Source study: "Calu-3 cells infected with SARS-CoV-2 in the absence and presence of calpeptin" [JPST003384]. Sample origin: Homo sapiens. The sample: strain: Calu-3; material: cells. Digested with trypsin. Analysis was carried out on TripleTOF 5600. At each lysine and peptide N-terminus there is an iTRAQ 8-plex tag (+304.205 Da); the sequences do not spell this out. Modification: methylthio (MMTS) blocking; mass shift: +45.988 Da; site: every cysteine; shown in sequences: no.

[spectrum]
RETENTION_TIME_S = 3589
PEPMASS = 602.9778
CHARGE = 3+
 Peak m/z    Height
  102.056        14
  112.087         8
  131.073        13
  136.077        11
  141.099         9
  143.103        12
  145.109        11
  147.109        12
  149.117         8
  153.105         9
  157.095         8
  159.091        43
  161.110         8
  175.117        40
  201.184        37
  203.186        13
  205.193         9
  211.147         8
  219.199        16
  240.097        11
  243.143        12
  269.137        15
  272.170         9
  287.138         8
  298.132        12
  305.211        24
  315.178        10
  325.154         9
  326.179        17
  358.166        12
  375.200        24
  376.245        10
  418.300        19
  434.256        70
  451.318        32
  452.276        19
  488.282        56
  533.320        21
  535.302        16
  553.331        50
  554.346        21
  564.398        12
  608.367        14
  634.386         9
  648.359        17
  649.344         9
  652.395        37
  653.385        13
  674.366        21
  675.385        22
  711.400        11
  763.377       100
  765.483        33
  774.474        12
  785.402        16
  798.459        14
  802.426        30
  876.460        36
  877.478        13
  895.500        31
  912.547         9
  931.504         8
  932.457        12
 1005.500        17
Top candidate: EVDDLEQWIAER
Conf.: 0.99
Modified residues: only the fixed ones
Chemical formula: C72[13C]7H123N20[15N]O27
Precursor mass error: +0.7 ppm
Explained intensity: 44%
Backbone bonds with an ion: 10 of 11
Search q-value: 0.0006
From protein: Spectrin beta chain, non-erythrocytic 1 (SPTBN1, Q01082)
Location: 1706-1717
Protein's organism: Homo sapiens
Order not fixed by the main ion series: A10-E11
Interpreted peaks: y1+ 175.117, y3+ 375.200, y4+ 488.282, y5+ 674.366, y6+ 802.426, b1+ 434.256, b2+ 533.320, b3+ 648.359, b4+ 763.377, b5+ 876.460, b6+ 1005.500, y2-NH3+ 287.138, y3-NH3+ 358.166, y6-NH3+ 785.402, immonium E 102.056, immonium R-NH3 112.087, immonium W 159.091, intact tag 305.211